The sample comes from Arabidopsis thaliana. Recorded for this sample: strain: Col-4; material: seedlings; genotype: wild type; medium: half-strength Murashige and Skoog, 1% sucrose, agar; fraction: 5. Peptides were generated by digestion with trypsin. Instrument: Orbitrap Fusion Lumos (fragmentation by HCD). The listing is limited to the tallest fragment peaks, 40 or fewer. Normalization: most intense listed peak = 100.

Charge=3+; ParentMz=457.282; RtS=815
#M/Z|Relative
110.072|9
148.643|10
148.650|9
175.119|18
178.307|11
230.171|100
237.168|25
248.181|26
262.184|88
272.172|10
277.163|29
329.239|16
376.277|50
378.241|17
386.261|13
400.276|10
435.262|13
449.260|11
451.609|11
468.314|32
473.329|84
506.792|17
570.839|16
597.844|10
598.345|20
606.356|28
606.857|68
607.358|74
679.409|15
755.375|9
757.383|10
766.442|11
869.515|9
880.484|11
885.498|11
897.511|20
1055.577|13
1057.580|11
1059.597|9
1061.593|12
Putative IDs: {"(tmt)-VRPNSNPK(tmt)": "very high"}
Mods: a TMT 6/10/11-plex tag on the N-terminus and a TMT 6/10/11-plex tag on K8 | Intensity explained: 42% | Backbone bonds with an ion: 4 of 7 | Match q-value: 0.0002 | Precursor neutral mass: 1368.824 Da | Residues whose order the peaks leave open: P3-N6
Annotation:
m/z 230.171: cleaved tag
m/z 237.168: y2(2+)
m/z 329.239: b1
m/z 376.277: y1
m/z 449.260: b6(2+)
m/z 451.609: parent-17(3+)
m/z 468.314: b2-17
m/z 473.329: y2
m/z 679.409: b4-17
m/z 766.442: b5-17
m/z 869.515: a6
m/z 880.484: b6-17
m/z 885.498: y6
m/z 897.511: b6